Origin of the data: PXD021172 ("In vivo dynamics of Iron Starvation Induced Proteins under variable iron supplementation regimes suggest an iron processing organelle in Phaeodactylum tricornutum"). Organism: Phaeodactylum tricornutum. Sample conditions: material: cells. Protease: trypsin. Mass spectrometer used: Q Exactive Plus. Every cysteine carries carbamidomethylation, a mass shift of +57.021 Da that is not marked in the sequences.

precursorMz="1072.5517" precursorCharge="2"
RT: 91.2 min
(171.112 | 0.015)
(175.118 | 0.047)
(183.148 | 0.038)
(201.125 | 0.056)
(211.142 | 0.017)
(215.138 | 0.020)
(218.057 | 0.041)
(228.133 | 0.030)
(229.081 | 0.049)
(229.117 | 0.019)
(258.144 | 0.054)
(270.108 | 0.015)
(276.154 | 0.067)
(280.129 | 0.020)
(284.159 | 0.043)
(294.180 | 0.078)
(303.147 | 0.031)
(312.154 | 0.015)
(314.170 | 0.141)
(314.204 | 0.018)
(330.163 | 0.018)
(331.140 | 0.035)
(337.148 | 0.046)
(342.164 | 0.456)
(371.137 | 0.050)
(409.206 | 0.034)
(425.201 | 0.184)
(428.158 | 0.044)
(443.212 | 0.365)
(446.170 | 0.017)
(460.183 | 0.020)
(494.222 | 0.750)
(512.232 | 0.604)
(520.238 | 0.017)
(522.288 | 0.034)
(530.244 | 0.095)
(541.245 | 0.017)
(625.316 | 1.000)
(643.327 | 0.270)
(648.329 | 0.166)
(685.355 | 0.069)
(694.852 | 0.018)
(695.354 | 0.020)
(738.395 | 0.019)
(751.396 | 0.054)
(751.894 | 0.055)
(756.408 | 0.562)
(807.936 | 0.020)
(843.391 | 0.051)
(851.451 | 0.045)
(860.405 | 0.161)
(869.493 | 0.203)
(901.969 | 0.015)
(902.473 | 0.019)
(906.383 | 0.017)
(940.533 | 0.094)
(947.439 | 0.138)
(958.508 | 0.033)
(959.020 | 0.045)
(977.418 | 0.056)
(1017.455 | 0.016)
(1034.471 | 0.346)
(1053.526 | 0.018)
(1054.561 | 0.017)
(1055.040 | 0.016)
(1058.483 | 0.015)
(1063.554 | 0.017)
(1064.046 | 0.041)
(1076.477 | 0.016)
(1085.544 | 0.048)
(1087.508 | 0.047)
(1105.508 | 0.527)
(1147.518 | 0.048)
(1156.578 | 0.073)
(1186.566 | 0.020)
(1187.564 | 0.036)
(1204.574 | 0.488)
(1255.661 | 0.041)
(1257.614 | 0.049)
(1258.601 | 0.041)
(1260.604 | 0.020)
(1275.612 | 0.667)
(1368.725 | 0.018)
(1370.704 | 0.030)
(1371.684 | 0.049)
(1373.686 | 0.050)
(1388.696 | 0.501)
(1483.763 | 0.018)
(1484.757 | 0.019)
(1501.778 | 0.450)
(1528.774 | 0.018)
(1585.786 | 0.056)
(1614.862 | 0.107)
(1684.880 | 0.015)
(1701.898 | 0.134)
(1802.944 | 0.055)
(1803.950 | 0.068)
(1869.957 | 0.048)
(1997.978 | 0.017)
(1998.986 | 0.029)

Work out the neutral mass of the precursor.
The m/z less the proton mass (1.00728), all multiplied by 2, is 2143.089 Da.

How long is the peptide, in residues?
Number of residues: 20.

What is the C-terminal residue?
Residue: lysine (K).

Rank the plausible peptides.
[Acetyl]-ADLTSILLAVASSPDRSEEK - 90%

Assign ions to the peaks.
y2 at 276.15, y5 at 648.33, y7 at 860.41, y8 at 947.44, y9 at 1034.47, y10 at 1105.51, y11 at 1204.57, y12 at 1275.61, y13 at 1388.70, y13++ at 694.85, y14 at 1501.78, y14++ at 751.40, y15 at 1614.86, y15++ at 807.94, y16 at 1701.90, y16++ at 851.45, y17 at 1802.94, y17++ at 901.97, y18++ at 958.51, b2 at 229.08, b3 at 342.16, b4 at 443.21, b5 at 530.24, b6 at 643.33, b7 at 756.41, b8 at 869.49, b9 at 940.53, b19 at 1997.98, y2-H2O at 258.14, y11-H2O at 1186.57, y14-H2O at 1483.76, y14-NH3 at 1484.76, y16-NH3 at 1684.88, b4-H2O at 425.20, b5-H2O at 512.23, b6-H2O at 625.32, b7-H2O at 738.40, a3 at 314.17, prec-H2O++ at 1063.55, prec-NH3++ at 1064.05, AV internal at 171.11, LT internal at 215.14, DL internal at 229.12, DLT-H2O internal at 312.15, SIL internal at 314.20, DLT internal at 330.16, y13++ isotope at 695.35, y14++ isotope at 751.89, y17++ isotope at 902.47, y17 isotope at 1803.95, b19 isotope at 1998.99

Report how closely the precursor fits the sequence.
Calculated m/z 1072.5577 implies an error of -5.6 ppm.

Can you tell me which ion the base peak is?
m/z 625.316 represents b6-H2O, namely the first 6 residues (ADLTSI), charge 1+ after loss of water.

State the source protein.
Importin N-terminal domain-containing protein (PHATRDRAFT_29967, B7G8T5), residues 2 to 21.